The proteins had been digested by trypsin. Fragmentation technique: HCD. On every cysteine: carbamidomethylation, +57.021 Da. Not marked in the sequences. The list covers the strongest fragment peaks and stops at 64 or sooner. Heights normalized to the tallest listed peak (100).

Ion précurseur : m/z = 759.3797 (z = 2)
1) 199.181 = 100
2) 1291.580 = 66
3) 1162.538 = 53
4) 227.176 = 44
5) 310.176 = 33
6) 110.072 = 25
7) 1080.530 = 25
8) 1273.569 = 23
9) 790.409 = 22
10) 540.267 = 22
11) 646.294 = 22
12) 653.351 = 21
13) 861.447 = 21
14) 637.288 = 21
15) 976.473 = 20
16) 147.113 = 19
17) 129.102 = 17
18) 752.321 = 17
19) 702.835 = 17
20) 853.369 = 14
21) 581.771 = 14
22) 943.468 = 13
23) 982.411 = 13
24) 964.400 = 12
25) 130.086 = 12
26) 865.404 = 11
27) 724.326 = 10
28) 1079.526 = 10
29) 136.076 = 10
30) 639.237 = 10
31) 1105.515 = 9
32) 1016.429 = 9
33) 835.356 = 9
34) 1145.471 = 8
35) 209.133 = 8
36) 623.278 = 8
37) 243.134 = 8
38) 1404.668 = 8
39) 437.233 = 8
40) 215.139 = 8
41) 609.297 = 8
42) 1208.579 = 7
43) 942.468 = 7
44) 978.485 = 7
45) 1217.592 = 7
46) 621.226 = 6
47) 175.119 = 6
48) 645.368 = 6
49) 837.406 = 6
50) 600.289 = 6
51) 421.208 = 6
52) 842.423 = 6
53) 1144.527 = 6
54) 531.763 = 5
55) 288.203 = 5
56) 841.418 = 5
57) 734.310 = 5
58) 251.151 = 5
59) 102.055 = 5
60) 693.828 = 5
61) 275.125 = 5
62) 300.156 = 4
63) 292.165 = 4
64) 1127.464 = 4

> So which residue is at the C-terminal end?
Lysine (K)

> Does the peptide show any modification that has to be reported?
Yes. Present: deamidation on Q11.

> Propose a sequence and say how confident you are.
LLEGEDAHLTQ[Deamidated]YK
Confidence in the match: almost certain

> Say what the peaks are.
immonium E at 102.055; immonium H at 110.072; y1-H2O at 129.102; y1-NH3 at 130.086; immonium Y at 136.076; y1 at 147.113; a2 at 199.181; int. LT at 215.139; b2 at 227.176; int. LE at 243.134; int. HL at 251.151; y2-H2O at 292.165; int. LEG at 300.156; y2 at 310.176; y3-H2O at 421.208; y4 at 540.267; y10 2+ at 581.771; y11-H2O 2+ at 637.288; y11 2+ at 646.294; y5 at 653.351; y12-H2O 2+ at 693.828; y12 2+ at 702.835; y6 at 790.409; a8 at 837.406; y7 at 861.447; b8 at 865.404; y8 at 976.473; b9 at 978.485; y9 at 1105.515; y10-H2O at 1144.527; y10 at 1162.538; b11 at 1208.579; y11-H2O at 1273.569; y11 at 1291.580; y12 at 1404.668

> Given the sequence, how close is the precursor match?
The calculated m/z comes out at 759.3777, for an error of +2.6 ppm.

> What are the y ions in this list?
y1, y2, y4, y5, y6, y7, y8, y9, y10, y11 and y12.

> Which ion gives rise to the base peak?
Identity of m/z 199.181: a2 - the first 2 residues (LL), charge 1+, minus CO.

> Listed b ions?
b2, b8, b9 and b11.